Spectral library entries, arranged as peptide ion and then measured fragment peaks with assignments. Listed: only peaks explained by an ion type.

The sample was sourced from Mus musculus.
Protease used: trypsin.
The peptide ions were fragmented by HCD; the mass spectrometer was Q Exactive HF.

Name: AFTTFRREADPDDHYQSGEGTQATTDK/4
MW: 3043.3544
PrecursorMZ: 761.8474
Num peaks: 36
101.071 3 Q immonium
110.072 9 H immonium
129.103 6 y1-H2O
130.086 3 y1-NH3
136.076 21 Y immonium
147.113 9 y1
262.140 6 y2
363.188 7 y3
464.237 7 y4
535.274 3 y5
553.923 24 b14+++
598.297 100 b10++
608.274 5 b15+++
650.964 21 b16+++
679.970 3 b17+++
693.314 9 y13++
704.337 21 b12++
741.996 7 b19+++
752.848 13 b13-H2O++
753.341 15 b13-NH3++
757.597 30 prec-NH3++++
757.843 33 prec-NH3++++ isotope
819.357 7 y15++
821.392 17 y8
821.864 2 b14-NH3++
830.379 39 b14++
911.912 9 b15++
916.398 3 y17-H2O++
925.398 18 y17++
950.435 3 y9
1007.467 15 y10
1094.494 33 y11
1195.581 3 b10
1205.537 7 y12-NH3
1222.553 8 y12
1385.613 3 y13
Chance of being right: 0.99

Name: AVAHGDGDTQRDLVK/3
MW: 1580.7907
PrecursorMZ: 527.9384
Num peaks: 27
110.072 57 H immonium
129.102 77 y1-H2O
130.086 63 y1-NH3
143.118 87 a2
147.113 100 y1
171.113 67 b2
181.109 9 int. AH-CO
195.087 6 int. HG
209.104 38 int. AH
351.215 11 a4
359.263 6 y3
379.209 7 b4
430.255 23 y7++
447.557 75 y12+++
471.234 59 y13+++
504.262 8 y14+++
516.271 7 y9++
602.304 53 y11++
612.274 33 b12++
612.777 36 b12++ isotope
668.816 44 b13++
670.831 49 y12++
706.347 58 y13++
718.350 22 b14++
723.302 8 b8
1031.532 6 y9
1203.590 21 y11
Chance of being right: 0.99